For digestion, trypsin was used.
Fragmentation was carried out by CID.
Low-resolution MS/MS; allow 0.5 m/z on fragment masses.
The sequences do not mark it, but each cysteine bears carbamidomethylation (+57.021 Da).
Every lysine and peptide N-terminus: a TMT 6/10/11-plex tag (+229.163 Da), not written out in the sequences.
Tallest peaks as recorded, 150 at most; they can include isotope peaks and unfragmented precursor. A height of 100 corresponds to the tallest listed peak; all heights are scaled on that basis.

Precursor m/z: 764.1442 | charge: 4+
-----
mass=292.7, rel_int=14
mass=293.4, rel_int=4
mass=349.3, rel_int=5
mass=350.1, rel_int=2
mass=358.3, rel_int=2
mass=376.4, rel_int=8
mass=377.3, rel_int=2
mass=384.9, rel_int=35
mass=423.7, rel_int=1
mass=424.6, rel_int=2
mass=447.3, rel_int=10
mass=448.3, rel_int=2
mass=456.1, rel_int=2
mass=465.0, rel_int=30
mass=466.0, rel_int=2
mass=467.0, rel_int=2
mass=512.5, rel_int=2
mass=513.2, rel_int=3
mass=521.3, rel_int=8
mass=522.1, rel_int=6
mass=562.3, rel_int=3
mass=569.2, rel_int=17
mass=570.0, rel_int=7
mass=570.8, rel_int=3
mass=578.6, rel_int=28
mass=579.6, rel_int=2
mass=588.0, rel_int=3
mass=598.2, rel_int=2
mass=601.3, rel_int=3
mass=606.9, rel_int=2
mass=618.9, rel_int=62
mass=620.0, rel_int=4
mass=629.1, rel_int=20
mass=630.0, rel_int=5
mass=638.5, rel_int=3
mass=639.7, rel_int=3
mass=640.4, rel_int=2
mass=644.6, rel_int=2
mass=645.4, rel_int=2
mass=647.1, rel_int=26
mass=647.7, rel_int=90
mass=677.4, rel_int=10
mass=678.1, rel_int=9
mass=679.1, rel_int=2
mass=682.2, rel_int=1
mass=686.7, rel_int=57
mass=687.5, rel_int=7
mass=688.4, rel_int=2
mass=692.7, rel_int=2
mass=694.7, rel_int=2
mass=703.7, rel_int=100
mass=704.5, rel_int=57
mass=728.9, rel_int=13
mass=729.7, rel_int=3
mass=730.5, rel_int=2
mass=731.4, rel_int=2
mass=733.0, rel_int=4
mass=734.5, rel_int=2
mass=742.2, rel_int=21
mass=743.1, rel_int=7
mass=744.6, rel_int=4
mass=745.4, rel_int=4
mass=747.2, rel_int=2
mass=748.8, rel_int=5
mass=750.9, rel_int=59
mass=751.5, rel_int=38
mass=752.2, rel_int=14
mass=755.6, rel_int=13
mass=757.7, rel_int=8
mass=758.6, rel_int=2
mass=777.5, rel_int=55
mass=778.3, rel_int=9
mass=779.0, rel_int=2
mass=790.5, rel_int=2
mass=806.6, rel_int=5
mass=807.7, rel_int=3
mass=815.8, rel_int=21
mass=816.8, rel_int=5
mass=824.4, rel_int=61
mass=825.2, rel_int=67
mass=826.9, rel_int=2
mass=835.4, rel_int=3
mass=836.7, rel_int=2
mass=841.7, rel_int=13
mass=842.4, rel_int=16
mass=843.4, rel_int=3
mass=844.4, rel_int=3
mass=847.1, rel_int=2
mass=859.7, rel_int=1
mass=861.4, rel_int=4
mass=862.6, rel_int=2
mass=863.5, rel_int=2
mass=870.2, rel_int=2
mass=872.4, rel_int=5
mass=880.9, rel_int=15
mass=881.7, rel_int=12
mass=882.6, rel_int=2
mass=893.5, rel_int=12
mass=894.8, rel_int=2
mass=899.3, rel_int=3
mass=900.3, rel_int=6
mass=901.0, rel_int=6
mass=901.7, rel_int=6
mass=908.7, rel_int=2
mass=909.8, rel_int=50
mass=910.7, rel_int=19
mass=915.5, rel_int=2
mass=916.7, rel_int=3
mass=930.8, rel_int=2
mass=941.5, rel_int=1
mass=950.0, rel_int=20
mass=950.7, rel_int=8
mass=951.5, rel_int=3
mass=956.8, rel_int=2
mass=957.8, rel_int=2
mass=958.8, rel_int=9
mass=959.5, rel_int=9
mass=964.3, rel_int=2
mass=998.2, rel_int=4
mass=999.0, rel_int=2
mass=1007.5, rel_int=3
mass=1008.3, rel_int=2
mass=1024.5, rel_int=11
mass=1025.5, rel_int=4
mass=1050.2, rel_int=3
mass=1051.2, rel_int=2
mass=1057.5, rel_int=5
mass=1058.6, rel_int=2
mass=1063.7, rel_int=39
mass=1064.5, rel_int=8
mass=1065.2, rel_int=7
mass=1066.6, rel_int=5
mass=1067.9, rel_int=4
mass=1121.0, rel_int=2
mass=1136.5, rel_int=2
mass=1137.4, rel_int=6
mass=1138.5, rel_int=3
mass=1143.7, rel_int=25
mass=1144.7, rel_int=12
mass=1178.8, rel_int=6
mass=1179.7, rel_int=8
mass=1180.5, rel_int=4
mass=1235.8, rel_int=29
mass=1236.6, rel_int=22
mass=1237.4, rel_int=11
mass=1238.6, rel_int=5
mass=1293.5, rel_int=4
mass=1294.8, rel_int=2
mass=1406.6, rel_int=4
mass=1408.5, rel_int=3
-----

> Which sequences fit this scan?
QESSEAYLVGLFEDTNLCAIHAK
Confidence: 99%

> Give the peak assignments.
703.7 b11²⁺, 618.9 b9²⁺, 824.4 y12²⁺, 750.9 y11²⁺, 686.7 y10²⁺, 777.5 b12²⁺, 909.8 y14²⁺, 1063.7 b17²⁺, 384.9 y5²⁺, 465.0 y6²⁺, 1235.8 b20²⁺, 578.6 y8²⁺, 1143.7 b18²⁺, 629.1 y9²⁺, 950.0 b15²⁺ or y15-H2O²⁺, 842.4 b13²⁺, 880.9 y13²⁺, 292.7 y3²⁺, 755.6 y18³⁺, 1024.5 b7, 447.3 y2, 958.8 y15²⁺, 376.4 y1, 861.4 b6, 1406.6 b11, 1025.5 b7 13C, 1293.5 b10, 377.3 y1 13C, 448.3 y2 13C

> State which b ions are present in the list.
b6, b7, b9, b10, b11, b12, b13, b17, b18 and b20.